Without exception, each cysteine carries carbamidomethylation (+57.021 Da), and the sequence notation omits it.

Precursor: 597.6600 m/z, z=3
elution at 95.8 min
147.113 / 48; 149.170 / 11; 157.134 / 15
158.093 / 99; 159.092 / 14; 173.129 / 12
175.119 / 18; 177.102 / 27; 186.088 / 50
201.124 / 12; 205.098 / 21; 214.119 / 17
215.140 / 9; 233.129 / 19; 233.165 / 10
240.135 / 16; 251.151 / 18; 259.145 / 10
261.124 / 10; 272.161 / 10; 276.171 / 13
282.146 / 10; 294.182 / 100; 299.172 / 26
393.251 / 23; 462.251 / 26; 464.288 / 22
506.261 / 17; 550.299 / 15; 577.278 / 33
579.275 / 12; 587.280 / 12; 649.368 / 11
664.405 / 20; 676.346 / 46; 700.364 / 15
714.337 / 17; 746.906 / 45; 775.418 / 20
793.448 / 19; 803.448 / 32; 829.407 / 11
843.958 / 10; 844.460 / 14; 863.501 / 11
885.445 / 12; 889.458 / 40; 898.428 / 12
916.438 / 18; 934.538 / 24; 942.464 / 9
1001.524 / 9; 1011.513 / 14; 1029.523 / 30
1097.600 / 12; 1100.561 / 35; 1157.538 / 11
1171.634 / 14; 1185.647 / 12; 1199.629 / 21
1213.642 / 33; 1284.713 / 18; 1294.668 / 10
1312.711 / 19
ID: NALTERAEIESIAVFK
Confidence: secure, 99%
Competing matches: n/a
Formula: C79H131N21O26 | Matched intensity: 38% | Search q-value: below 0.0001 | From protein: Tex-like protein N-terminal domain protein (HMPREF0397_1448, D5RE13) | Protein positions: 287-302 | Order not shown by the fragments: N1-A2, T4-E8, S11-I12
Fragment ions:
147.113 / 48 y1; 149.170 / 11 ?; 157.134 / 15 ?
158.093 / 99 a2; 159.092 / 14 ?; 173.129 / 12 ?
175.119 / 18 ?; 177.102 / 27 ?; 186.088 / 50 b2
201.124 / 12 ?; 205.098 / 21 ?; 214.119 / 17 ?
215.140 / 9 ?; 233.129 / 19 ?; 233.165 / 10 ?
240.135 / 16 ?; 251.151 / 18 ?; 259.145 / 10 ?
261.124 / 10 ?; 272.161 / 10 internal SIA; 276.171 / 13 y2-H2O
282.146 / 10 b3-NH3; 294.182 / 100 y2; 299.172 / 26 b3
393.251 / 23 y3; 462.251 / 26 ?; 464.288 / 22 y4
506.261 / 17 ?; 550.299 / 15 ?; 577.278 / 33 ?
579.275 / 12 ?; 587.280 / 12 ?; 649.368 / 11 ?
664.405 / 20 y6; 676.346 / 46 ?; 700.364 / 15 ?
714.337 / 17 ?; 746.906 / 45 y13(2+); 775.418 / 20 ?
793.448 / 19 y7; 803.448 / 32 y14(2+); 829.407 / 11 ?
843.958 / 10 ?; 844.460 / 14 ?; 863.501 / 11 ?
885.445 / 12 b8; 889.458 / 40 ?; 898.428 / 12 ?
916.438 / 18 ?; 934.538 / 24 ?; 942.464 / 9 ?
1001.524 / 9 ?; 1011.513 / 14 ?; 1029.523 / 30 ?
1097.600 / 12 ?; 1100.561 / 35 ?; 1157.538 / 11 ?
1171.634 / 14 ?; 1185.647 / 12 ?; 1199.629 / 21 ?
1213.642 / 33 ?; 1284.713 / 18 ?; 1294.668 / 10 ?
1312.711 / 19 ?

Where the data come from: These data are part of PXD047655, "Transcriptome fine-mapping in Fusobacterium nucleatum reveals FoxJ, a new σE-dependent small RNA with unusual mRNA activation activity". Derived from Fusobacterium nucleatum subsp. nucleatum ATCC 23726. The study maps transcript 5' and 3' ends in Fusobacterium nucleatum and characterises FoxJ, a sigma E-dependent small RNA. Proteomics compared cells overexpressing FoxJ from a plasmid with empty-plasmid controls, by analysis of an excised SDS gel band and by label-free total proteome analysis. Sample details: strain: ATCC 23726; material: cells; genome: NZ_CP028109.1. Peptides were generated by digestion with trypsin. How were the spectra acquired? On Orbitrap Fusion, using HCD.